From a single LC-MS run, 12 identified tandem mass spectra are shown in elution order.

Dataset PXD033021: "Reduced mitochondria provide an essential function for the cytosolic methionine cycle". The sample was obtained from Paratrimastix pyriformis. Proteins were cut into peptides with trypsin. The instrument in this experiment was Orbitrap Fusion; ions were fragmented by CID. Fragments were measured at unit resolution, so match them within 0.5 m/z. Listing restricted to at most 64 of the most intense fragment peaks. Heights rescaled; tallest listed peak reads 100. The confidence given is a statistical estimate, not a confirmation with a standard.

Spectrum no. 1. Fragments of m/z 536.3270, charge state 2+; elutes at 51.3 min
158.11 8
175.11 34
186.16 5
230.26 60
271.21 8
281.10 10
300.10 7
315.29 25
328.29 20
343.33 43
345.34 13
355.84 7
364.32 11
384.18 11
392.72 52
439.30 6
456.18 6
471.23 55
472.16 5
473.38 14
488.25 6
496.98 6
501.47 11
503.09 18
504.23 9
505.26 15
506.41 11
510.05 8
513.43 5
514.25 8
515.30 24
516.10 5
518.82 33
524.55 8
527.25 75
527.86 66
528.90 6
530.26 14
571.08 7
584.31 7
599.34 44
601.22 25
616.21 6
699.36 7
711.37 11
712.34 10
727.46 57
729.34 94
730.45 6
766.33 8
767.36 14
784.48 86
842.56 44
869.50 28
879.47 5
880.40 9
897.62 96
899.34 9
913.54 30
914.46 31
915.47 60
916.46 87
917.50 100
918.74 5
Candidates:
1. (tmt)-LQQQGLR, secure
Matched peaks:
| m/z | ion |
|---|---|
| 175.11 | y1 |
| 345.34 | y3 |
| 473.38 | y4 |
| 601.22 | y5 |
| 729.34 | y6 |
| 343.33 | b1 |
| 471.23 | b2 |
| 599.34 | b3 |
| 727.46 | b4 |
| 784.48 | b5 |
| 897.62 | b6 |
| 158.11 | y1-NH3 |
| 271.21 | y2-NH3 |
| 328.29 | y3-NH3 |
| 456.18 | y4-NH3 |
| 584.31 | y5-NH3 |
| 766.33 | b5-H2O |
| 767.36 | b5-NH3 |
| 879.47 | b6-H2O |
| 880.40 | b6-NH3 |
| 315.29 | a1 |
| 699.36 | a4 |
| 869.50 | a6 |
| 527.25 | p-H2O²⁺ |
| 472.16 | b2 isotope |
| 730.45 | y6 isotope |

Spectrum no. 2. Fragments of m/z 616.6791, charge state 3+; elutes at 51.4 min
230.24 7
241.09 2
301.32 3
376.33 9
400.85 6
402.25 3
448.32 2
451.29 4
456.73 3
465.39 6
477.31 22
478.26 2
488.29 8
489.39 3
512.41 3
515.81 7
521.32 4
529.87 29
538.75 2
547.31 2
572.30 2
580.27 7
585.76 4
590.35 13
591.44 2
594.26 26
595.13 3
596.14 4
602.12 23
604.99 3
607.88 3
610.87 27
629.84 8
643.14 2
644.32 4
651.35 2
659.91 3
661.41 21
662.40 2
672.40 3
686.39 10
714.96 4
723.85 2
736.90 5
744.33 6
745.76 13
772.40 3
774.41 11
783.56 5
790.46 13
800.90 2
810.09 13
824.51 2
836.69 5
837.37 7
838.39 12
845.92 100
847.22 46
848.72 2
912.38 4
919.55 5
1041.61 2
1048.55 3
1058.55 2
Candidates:
1. (tmt)-ATQNREEEALTK(tmt), secure
Matched peaks:
| m/z | ion |
|---|---|
| 376.33 | y1 |
| 477.31 | y2 |
| 590.35 | y3 |
| 661.41 | y4 |
| 790.46 | y5 |
| 919.55 | y6 |
| 1048.55 | y7 |
| 659.91 | y9²⁺ |
| 723.85 | y10²⁺ |
| 774.41 | y11²⁺ |
| 301.32 | b1 |
| 402.25 | b2 |
| 644.32 | b4 |
| 400.85 | b5²⁺ |
| 465.39 | b6²⁺ |
| 1058.55 | b7 |
| 529.87 | b7²⁺ |
| 629.84 | b9²⁺ |
| 686.39 | b10²⁺ |
| 736.90 | b11²⁺ |
| 610.87 | p-H2O³⁺ |
| 478.26 | y2 isotope |
| 591.44 | y3 isotope |
| 662.40 | y4 isotope |

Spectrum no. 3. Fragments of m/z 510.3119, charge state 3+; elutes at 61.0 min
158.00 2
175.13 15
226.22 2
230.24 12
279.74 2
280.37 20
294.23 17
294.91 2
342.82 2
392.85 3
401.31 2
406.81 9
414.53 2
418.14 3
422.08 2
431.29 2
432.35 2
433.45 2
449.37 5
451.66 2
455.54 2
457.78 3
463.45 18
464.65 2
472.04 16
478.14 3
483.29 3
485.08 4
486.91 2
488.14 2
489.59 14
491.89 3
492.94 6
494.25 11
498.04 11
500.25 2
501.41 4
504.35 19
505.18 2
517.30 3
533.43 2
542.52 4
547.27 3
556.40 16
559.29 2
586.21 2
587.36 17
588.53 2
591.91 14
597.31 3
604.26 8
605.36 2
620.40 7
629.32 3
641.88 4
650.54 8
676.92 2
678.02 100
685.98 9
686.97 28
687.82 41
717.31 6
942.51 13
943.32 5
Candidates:
1. (tmt)-K(tmt)PQLSVAGDR, secure
Matched peaks:
| m/z | ion |
|---|---|
| 175.13 | y1 |
| 418.14 | y4 |
| 517.30 | y5 |
| 604.26 | y6 |
| 717.31 | y7 |
| 942.51 | y9 |
| 472.04 | y9²⁺ |
| 587.36 | b1 |
| 406.81 | b3²⁺ |
| 556.40 | b6²⁺ |
| 591.91 | b7²⁺ |
| 620.40 | b8²⁺ |
| 678.02 | b9²⁺ |
| 500.25 | y5-NH3 |
| 498.04 | b5-H2O²⁺ |
| 294.23 | b1²⁺ or y6-NH3²⁺ |
| 463.45 | b4²⁺ or y9-NH3²⁺ |
| 504.35 | p-H2O³⁺ |
| 588.53 | b1 isotope |
| 605.36 | y6 isotope |
| 943.32 | y9 isotope |

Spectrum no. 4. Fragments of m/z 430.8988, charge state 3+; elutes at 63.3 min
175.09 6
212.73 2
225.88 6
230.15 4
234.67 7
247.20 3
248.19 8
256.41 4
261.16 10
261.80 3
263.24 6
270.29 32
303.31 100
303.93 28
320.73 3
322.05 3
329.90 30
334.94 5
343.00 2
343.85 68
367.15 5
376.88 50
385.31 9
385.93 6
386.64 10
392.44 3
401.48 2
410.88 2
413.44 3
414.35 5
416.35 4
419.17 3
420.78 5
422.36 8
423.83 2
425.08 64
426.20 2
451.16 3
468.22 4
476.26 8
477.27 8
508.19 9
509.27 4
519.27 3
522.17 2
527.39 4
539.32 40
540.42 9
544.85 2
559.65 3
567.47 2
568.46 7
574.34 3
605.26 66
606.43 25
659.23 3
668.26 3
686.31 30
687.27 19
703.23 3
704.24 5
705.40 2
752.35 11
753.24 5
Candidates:
1. (tmt)-HTAFPGFER, secure
Matched peaks:
| m/z | ion |
|---|---|
| 175.09 | y1 |
| 451.16 | y3 |
| 508.19 | y4 |
| 605.26 | y5 |
| 303.31 | y5²⁺ |
| 752.35 | y6 |
| 376.88 | y6²⁺ |
| 367.15 | b1 |
| 468.22 | b2 |
| 539.32 | b3 |
| 270.29 | b3²⁺ |
| 686.31 | b4 |
| 343.85 | b4²⁺ |
| 425.08 | p-H2O³⁺ |
| 509.27 | y4 isotope |
| 540.42 | b3 isotope |
| 606.43 | y5 isotope |
| 753.24 | y6 isotope |

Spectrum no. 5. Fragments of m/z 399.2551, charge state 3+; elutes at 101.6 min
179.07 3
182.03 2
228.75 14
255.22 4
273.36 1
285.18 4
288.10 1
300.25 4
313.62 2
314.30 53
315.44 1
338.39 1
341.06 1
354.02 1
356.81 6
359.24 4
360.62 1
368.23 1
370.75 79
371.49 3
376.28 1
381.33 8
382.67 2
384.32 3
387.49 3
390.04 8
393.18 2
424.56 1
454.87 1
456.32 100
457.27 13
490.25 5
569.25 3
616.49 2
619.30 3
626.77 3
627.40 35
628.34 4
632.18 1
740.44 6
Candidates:
1. (tmt)-LFHIPALR, secure
Matched peaks:
| m/z | ion |
|---|---|
| 359.24 | y3 |
| 456.32 | y4 |
| 228.75 | y4²⁺ |
| 569.25 | y5 |
| 490.25 | b2 |
| 627.40 | b3 |
| 314.30 | b3²⁺ |
| 740.44 | b4 |
| 370.75 | b4²⁺ |
| 457.27 | y4 isotope |
| 628.34 | b3 isotope |

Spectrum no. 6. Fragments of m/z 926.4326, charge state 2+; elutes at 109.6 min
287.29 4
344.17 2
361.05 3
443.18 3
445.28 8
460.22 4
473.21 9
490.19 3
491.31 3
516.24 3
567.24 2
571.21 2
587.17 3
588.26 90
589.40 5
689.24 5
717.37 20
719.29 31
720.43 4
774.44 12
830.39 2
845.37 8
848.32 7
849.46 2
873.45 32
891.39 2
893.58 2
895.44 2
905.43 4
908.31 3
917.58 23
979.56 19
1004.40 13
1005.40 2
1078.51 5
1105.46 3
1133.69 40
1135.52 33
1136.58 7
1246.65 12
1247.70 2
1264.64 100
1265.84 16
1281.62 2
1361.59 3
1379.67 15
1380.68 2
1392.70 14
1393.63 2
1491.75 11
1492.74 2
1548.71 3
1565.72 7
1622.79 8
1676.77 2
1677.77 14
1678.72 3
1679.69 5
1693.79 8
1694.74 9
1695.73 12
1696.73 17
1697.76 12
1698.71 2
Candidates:
1. (tmt)-GWDEGVMEMQVGER, secure
Matched peaks:
| m/z | ion |
|---|---|
| 361.05 | y3 |
| 460.22 | y4 |
| 719.29 | y6 |
| 848.32 | y7 |
| 979.56 | y8 |
| 490.19 | y8²⁺ |
| 1078.51 | y9 |
| 1135.52 | y10 |
| 1264.64 | y11 |
| 1379.67 | y12 |
| 1565.72 | y13 |
| 287.29 | b1 |
| 473.21 | b2 |
| 717.37 | b4 |
| 774.44 | b5 |
| 873.45 | b6 |
| 1004.40 | b7 |
| 1133.69 | b8 |
| 1392.70 | b10 |
| 1491.75 | b11 |
| 1677.77 | b13 |
| 344.17 | y3-NH3 |
| 443.18 | y4-NH3 |
| 830.39 | y7-H2O |
| 1361.59 | y12-H2O |
| 445.28 | a2 |
| 689.24 | a4 |
| 845.37 | a6 |
| 1105.46 | a8 |
| 588.26 | y5 or b3 |
| 1246.65 | b9-H2O or y11-H2O |
| 917.58 | p-H2O²⁺ |
| 720.43 | y6 isotope |
| 849.46 | y7 isotope |
| 1005.40 | b7 isotope |
| 1136.58 | y10 isotope |
| 1265.84 | y11 isotope |
| 1380.68 | y12 isotope |
| 1393.63 | b10 isotope |
| 1492.74 | b11 isotope |
| 1678.72 | b13 isotope |

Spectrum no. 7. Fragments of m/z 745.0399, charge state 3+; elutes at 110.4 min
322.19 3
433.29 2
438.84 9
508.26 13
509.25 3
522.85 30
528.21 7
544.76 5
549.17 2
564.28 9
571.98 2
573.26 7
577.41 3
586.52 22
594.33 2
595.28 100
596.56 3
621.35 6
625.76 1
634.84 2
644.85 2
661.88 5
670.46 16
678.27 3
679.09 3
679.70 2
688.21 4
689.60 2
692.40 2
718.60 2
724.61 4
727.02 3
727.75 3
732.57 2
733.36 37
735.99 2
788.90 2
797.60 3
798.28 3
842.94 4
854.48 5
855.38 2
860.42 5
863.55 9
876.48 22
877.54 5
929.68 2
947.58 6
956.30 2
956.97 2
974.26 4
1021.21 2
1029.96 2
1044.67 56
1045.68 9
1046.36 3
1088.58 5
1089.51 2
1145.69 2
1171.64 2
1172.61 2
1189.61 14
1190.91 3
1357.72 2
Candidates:
1. (tmt)-QAVC(cam)GDNNTPAPSAIWFR, secure
Matched peaks:
| m/z | ion |
|---|---|
| 322.19 | y2 |
| 508.26 | y3 |
| 621.35 | y4 |
| 692.40 | y5 |
| 876.48 | y7 |
| 438.84 | y7²⁺ |
| 1044.67 | y9 |
| 522.85 | y9²⁺ |
| 1145.69 | y10 |
| 573.26 | y10²⁺ |
| 528.21 | b3 |
| 688.21 | b4 |
| 860.42 | b6 |
| 1088.58 | b8 |
| 1189.61 | b9 |
| 595.28 | b9²⁺ |
| 1357.72 | b11 |
| 863.55 | b15²⁺ |
| 564.28 | y10-H2O²⁺ |
| 735.99 | y13-H2O²⁺ |
| 586.52 | b9-H2O²⁺ |
| 854.48 | b15-H2O²⁺ |
| 670.46 | b4-H2O or b11-H2O²⁺ |
| 509.25 | y3 isotope |
| 877.54 | y7 isotope |
| 1045.68 | y9 isotope |
| 1089.51 | b8 isotope |

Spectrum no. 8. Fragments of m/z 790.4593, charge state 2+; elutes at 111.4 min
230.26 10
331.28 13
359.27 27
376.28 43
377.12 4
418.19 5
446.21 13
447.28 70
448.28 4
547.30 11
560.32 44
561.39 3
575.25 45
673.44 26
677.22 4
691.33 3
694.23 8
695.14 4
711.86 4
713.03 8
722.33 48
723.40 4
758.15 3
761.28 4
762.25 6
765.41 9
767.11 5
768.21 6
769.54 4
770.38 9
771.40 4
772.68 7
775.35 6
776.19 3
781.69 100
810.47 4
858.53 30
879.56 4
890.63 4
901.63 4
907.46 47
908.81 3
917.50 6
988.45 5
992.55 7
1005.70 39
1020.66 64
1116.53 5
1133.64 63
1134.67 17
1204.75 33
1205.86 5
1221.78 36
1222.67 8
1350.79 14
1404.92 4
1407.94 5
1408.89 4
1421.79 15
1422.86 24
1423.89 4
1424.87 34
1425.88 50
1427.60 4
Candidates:
1. (tmt)-ESEFANLIAK(tmt), secure
Matched peaks:
| m/z | ion |
|---|---|
| 376.28 | y1 |
| 447.28 | y2 |
| 560.32 | y3 |
| 673.44 | y4 |
| 858.53 | y6 |
| 1005.70 | y7 |
| 1134.67 | y8 |
| 1221.78 | y9 |
| 446.21 | b2 |
| 575.25 | b3 |
| 722.33 | b4 |
| 907.46 | b6 |
| 1020.66 | b7 |
| 1133.64 | b8 |
| 1204.75 | b9 |
| 769.54 | y5-H2O |
| 775.35 | b5-H2O |
| 1116.53 | b8-NH3 |
| 331.28 | a1 |
| 418.19 | a2 |
| 547.30 | a3 |
| 694.23 | a4 |
| 765.41 | a5 |
| 992.55 | a7 |
| 359.27 | b1 or y1-NH3 |
| 781.69 | p-H2O²⁺ |
| 377.12 | y1 isotope |
| 448.28 | y2 isotope |
| 561.39 | y3 isotope |
| 723.40 | b4 isotope |
| 776.19 | b5-H2O isotope |
| 1205.86 | b9 isotope |
| 1222.67 | y9 isotope |

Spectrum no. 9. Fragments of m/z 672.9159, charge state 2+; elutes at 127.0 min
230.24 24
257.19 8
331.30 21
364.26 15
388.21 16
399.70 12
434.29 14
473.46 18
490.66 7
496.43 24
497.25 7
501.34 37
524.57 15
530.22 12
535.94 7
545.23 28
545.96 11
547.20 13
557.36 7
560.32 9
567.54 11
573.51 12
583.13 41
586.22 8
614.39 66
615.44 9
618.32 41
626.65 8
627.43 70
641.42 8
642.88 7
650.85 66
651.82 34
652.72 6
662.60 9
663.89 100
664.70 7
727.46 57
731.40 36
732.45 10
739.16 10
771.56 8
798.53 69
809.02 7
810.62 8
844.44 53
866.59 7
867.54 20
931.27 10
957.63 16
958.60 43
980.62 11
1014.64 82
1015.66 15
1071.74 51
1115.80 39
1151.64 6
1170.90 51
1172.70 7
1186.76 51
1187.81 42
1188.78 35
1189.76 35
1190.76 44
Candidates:
1. (tmt)-TGLLLAC(cam)LVR, secure
Matched peaks:
| m/z | ion |
|---|---|
| 547.20 | y4 |
| 618.32 | y5 |
| 731.40 | y6 |
| 844.44 | y7 |
| 957.63 | y8 |
| 1014.64 | y9 |
| 331.30 | b1 |
| 388.21 | b2 |
| 501.34 | b3 |
| 614.39 | b4 |
| 727.46 | b5 |
| 798.53 | b6 |
| 958.60 | b7 |
| 1071.74 | b8 |
| 257.19 | y2-NH3 |
| 530.22 | y4-NH3 |
| 473.46 | a3 |
| 663.89 | p-H2O²⁺ |
| 615.44 | b4 isotope |
| 732.45 | y6 isotope |
| 1015.66 | y9 isotope |

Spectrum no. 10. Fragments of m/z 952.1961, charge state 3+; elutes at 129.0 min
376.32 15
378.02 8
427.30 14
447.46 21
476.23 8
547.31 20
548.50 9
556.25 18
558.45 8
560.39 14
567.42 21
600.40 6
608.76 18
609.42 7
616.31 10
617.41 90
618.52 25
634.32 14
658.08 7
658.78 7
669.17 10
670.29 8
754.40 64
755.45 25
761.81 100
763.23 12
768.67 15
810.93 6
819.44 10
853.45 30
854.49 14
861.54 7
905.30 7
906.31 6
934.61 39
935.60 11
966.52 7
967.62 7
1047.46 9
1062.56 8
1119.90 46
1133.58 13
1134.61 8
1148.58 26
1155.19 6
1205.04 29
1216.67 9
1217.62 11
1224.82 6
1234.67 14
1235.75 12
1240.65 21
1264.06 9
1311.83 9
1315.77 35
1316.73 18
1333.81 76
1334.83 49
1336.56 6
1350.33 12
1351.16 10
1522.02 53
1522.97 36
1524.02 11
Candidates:
1. (tmt)-VFASQGDQATVPLSEEIVHGLAK(tmt), secure
Matched peaks:
| m/z | ion |
|---|---|
| 376.32 | y1 |
| 447.46 | y2 |
| 560.39 | y3 |
| 617.41 | y4 |
| 754.40 | y5 |
| 378.02 | y5²⁺ |
| 853.45 | y6 |
| 427.30 | y6²⁺ |
| 966.52 | y7 |
| 1224.82 | y9 |
| 1311.83 | y10 |
| 1522.02 | y12 |
| 761.81 | y12²⁺ |
| 810.93 | y13²⁺ |
| 861.54 | y14²⁺ |
| 1047.46 | y18²⁺ |
| 1264.06 | y22²⁺ |
| 476.23 | b2 |
| 547.31 | b3 |
| 634.32 | b4 |
| 819.44 | b6 |
| 934.61 | b7 |
| 1062.56 | b8 |
| 1133.58 | b9 |
| 567.42 | b9²⁺ |
| 1234.67 | b10 |
| 1333.81 | b11 |
| 1119.90 | b19²⁺ |
| 1148.58 | b20²⁺ |
| 1205.04 | b21²⁺ |
| 1240.65 | b22²⁺ |
| 600.40 | y4-NH3 |
| 616.31 | b4-H2O |
| 1216.67 | b10-H2O |
| 1217.62 | b10-NH3 |
| 1315.77 | b11-H2O |
| 548.50 | b3 isotope |
| 618.52 | y4 isotope |
| 755.45 | y5 isotope |
| 854.49 | y6 isotope |
| 935.60 | b7 isotope |
| 1134.61 | b9 isotope |
| 1235.75 | b10 isotope |
| 1316.73 | b11-H2O isotope |
| 1334.83 | b11 isotope |
| 1522.97 | y12 isotope |

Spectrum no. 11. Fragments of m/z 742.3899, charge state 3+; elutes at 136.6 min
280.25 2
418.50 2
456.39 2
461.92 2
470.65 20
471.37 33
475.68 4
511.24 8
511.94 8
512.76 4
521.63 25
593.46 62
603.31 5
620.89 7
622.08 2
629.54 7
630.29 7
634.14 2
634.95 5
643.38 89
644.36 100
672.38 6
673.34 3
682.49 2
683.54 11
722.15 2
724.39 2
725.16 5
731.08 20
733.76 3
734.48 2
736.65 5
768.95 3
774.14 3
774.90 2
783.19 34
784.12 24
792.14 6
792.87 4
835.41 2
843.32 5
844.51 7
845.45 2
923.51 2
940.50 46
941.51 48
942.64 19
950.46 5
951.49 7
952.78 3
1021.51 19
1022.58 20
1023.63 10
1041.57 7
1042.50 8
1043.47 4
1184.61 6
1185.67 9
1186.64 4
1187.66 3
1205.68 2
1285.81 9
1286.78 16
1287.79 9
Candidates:
1. (tmt)-LLTDYDAYTPTVPELER, secure
Matched peaks:
| m/z | ion |
|---|---|
| 643.38 | y5 |
| 940.50 | y8 |
| 470.65 | y8²⁺ |
| 1041.57 | y9 |
| 521.63 | y9²⁺ |
| 941.51 | y16²⁺ |
| 456.39 | b2 |
| 672.38 | b4 |
| 835.41 | b5 |
| 950.46 | b6 |
| 1021.51 | b7 |
| 1184.61 | b8 |
| 1285.81 | b9 |
| 792.14 | b12²⁺ |
| 783.19 | b12-H2O²⁺ |
| 673.34 | b4 isotope |

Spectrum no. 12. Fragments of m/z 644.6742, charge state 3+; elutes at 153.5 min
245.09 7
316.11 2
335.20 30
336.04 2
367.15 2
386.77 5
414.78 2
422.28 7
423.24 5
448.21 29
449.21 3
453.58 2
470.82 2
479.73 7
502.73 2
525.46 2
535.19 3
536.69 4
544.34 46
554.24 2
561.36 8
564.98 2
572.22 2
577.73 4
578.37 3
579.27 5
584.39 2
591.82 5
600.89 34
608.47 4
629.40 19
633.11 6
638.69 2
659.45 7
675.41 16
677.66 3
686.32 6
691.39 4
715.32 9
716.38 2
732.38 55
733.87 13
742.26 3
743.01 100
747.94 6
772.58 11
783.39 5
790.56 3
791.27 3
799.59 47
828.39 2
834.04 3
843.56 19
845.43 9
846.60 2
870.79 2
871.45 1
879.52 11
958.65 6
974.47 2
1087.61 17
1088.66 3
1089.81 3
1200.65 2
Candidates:
1. (tmt)-LNSDLADELGNLLC(cam)R, secure
Matched peaks:
| m/z | ion |
|---|---|
| 335.20 | y2 |
| 448.21 | y3 |
| 561.36 | y4 |
| 675.41 | y5 |
| 732.38 | y6 |
| 845.43 | y7 |
| 659.45 | b4 |
| 772.58 | b5 |
| 843.56 | b6 |
| 958.65 | b7 |
| 1087.61 | b8 |
| 1200.65 | b9 |
| 600.89 | b9²⁺ |
| 629.40 | b10²⁺ |
| 743.01 | b12²⁺ |
| 799.59 | b13²⁺ |
| 879.52 | b14²⁺ |
| 715.32 | y6-NH3 |
| 470.82 | b7-H2O²⁺ |
| 591.82 | b9-H2O²⁺ |
| 733.87 | b12-H2O²⁺ |
| 790.56 | b13-H2O²⁺ |
| 544.34 | b3 or b8²⁺ |
| 449.21 | y3 isotope |
| 716.38 | y6-NH3 isotope |
| 846.60 | y7 isotope |
| 1088.66 | b8 isotope |